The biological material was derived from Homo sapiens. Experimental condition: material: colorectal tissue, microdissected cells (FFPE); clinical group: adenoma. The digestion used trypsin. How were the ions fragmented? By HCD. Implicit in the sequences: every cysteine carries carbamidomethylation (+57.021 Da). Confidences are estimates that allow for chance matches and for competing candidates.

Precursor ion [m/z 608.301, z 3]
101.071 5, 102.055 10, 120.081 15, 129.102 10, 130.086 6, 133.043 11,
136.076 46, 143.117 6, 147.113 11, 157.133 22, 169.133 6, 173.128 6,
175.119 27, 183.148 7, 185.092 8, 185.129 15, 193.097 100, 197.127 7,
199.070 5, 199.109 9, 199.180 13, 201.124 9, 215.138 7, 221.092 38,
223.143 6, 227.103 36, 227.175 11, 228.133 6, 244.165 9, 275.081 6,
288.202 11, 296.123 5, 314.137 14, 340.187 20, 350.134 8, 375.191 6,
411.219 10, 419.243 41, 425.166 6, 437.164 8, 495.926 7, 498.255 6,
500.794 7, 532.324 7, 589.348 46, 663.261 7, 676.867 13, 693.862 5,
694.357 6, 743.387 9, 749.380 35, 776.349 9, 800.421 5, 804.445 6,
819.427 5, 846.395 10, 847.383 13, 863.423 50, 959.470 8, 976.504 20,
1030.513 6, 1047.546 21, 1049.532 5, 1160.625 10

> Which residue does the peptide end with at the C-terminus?
It is arginine (R).

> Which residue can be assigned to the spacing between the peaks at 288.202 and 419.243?
Peak-to-peak difference 131.041; matches methionine (M), residue mass 131.040.

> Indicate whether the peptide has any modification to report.
No, none to report.

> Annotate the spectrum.
immonium E (102.055), immonium C(cam) (133.043), immonium Y (136.076), int(IA-CO) (157.133), y1 (175.119), int(SP) (185.092), int(IA) (185.129), a2 (193.097), int(PE-CO) (199.109), b2 (221.092), int(PE) (227.103), int(LN) (228.133), int(NC) (275.081), y2 (288.202), int(ESP-H2O) (296.123), int(ESP) (314.137), int(PEI) (340.187), b3 (350.134), y6 2+ (375.191), y3 (419.243), b4 (437.164), y4 (532.324), y5 (589.348), b6 (663.261), y12 2+ (693.862), y6 (749.380), b7 (776.349), y7-NH3 (846.395), b8 (847.383), y7 (863.423), y8-NH3 (959.470), y8 (976.504), y9-NH3 (1030.513), y9 (1047.546), y10 (1160.625)

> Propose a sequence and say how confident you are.
GYESPEIALNCGIMLR
Reliability: 99%
Other candidates: nothing close

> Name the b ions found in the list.
b2, b3, b4, b6, b7 and b8.

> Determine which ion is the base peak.
The ion observed at m/z 193.097 is a2. It represents the first 2 residues (GY), charge 1+, minus CO.

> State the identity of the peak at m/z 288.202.
You are looking at y2 at m/z 288.202, which corresponds to the last 2 residues (LR), charge 1+.

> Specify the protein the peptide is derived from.
Calcium-binding protein 39 (CAB39, Q9Y376), residues 133 to 148.